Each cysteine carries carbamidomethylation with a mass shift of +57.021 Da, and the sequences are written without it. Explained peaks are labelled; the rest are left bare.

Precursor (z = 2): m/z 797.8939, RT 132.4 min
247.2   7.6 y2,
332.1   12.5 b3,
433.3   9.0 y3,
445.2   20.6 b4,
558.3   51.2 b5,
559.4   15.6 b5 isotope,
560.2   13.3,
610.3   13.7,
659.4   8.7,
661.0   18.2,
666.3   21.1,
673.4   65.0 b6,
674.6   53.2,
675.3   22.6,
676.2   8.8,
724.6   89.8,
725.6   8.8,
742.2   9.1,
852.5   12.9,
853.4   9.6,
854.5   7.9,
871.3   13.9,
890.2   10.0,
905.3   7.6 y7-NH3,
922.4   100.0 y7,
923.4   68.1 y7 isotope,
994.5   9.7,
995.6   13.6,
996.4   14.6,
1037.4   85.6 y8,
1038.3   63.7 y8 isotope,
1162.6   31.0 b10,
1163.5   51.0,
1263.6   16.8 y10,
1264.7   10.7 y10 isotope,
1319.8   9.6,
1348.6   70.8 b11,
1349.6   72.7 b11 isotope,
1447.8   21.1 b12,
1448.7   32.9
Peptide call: IAFLLDPDNYWVE
Posterior probability: 99%
Also possible: none
Formula: C77H107N15O22
Mass error: +1.1 ppm
Explained intensity: 62%
Bonds covered: 7 of 12
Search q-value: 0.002
Organism: Schizosaccharomyces pombe
Observed mass: 1593.773 Da

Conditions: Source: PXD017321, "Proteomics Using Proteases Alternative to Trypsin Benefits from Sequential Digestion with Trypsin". Organism: Schizosaccharomyces pombe OY26. Experimental condition: strain: oy26; material: whole cell lysate; extract: in-gel digest with GluC. Digestion of the proteins employed Glu-C. The measurements used LTQ Orbitrap Elite as the mass spectrometer and CID for fragmentation. The fragment scans are low resolution (about ±0.5 m/z).